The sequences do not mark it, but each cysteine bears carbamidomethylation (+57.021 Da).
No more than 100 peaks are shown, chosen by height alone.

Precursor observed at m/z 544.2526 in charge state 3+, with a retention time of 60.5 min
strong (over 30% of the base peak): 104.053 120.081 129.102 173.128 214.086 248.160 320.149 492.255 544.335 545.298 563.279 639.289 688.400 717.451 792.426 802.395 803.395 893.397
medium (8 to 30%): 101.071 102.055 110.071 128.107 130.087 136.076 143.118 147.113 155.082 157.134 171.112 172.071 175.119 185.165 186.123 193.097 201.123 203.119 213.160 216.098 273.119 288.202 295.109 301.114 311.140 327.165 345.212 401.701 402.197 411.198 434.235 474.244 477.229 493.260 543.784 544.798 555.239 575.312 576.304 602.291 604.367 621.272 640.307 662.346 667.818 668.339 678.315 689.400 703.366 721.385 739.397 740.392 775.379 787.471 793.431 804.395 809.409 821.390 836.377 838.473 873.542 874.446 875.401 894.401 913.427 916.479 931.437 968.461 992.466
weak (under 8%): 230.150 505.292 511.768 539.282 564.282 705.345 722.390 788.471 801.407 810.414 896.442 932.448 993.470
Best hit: HGPSIM(+15.99)VGGTEESWK, probability 0.90
PTMs: oxidation on M6; Calculated monoisotopic mass: 1629.7457 Da; Mass error: -6.0 ppm; Share of listed intensity explained: 23%; Cleavages seen: 6 of 14; Precursor neutral mass: 1629.736 Da; Residues the ladder does not order: H1-I5, G9-T10, E11-W14
Peak identities: 102.055 -> imm. E | 104.053 -> imm. M | 110.071 -> imm. H | 129.102 -> y1-H2O+ | 130.087 -> y1-NH3+ | 147.113 -> y1+ | 320.149 -> b6++ | 474.244 -> b5-H2O+ | 477.229 -> b10++ | 492.255 -> b5+ | 493.260 -> b5+ M+1 | 639.289 -> b6+ | 678.315 -> y5+ | 836.377 -> y7+ | 893.397 -> y8+ | 894.401 -> y8+ M+1 | 992.466 -> y9+ | 993.470 -> y9+ M+1
Probably co-isolated: TNGVIVASSLK, 2+, precursor 544.82. Ions: 216.098 -> b2+ | 273.119 -> b3+ | 604.367 -> y6+ | 717.451 -> y7+ | 873.542 -> y9+

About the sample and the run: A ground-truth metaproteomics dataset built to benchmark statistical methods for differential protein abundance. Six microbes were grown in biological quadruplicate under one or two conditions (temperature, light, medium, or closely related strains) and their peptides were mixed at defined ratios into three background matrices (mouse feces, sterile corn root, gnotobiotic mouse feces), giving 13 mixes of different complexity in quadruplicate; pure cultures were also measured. The digest was prepared with trypsin. The measurements used Orbitrap Exploris 480 as the mass spectrometer and HCD for fragmentation.